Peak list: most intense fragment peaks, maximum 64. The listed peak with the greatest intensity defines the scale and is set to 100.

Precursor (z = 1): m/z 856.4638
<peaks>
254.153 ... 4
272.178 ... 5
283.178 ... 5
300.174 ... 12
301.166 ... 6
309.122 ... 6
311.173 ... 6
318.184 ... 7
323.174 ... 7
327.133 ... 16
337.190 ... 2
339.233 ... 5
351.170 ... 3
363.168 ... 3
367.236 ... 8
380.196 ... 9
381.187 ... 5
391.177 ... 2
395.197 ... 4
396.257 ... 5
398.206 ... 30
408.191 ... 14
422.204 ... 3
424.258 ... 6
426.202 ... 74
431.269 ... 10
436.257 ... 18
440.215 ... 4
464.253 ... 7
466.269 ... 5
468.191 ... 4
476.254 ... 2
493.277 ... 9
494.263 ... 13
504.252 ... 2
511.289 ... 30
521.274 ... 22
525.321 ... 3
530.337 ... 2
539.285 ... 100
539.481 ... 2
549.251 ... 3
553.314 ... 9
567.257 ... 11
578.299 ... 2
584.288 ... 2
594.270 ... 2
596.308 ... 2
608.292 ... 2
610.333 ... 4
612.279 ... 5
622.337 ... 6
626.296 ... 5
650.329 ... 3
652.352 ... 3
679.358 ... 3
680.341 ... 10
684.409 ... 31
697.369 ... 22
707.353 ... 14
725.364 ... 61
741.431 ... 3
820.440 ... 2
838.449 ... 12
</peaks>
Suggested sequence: DGPGVLWI (prob. 0.99)
PTMs: none
Chemical formula: C41H61N9O11
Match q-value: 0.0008
Protein match: Schlafen family member 5 (SLFN5, Q08AF3)
Location: 674-681
Annotated peaks:
m/z 318.184: y2
m/z 431.269: y3
m/z 530.337: y4
m/z 684.409: y6
m/z 741.431: y7
m/z 327.133: b4
m/z 426.202: b5
m/z 539.285: b6
m/z 725.364: b7
m/z 300.174: y2-18
m/z 309.122: b4-18
m/z 408.191: b5-18
m/z 521.274: b6-18
m/z 707.353: b7-18
m/z 398.206: a5
m/z 511.289: a6
m/z 697.369: a7
m/z 838.449: precursor-18
m/z 254.153: int(PGV)
m/z 311.173: int(GPGV)
m/z 367.236: int(PGVL)
m/z 553.314: int(PGVLW)

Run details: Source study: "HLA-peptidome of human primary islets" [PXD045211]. Sample organism: Homo sapiens. The sample: material: pancreatic islets; clinical group: non-diabetic donor; treatment: none (untreated); extract: HLA class I-bound peptides (W6/32 immunoprecipitation). No protease step here; the peptides were measured undigested. The mass spectrometer was timsTOF SCP.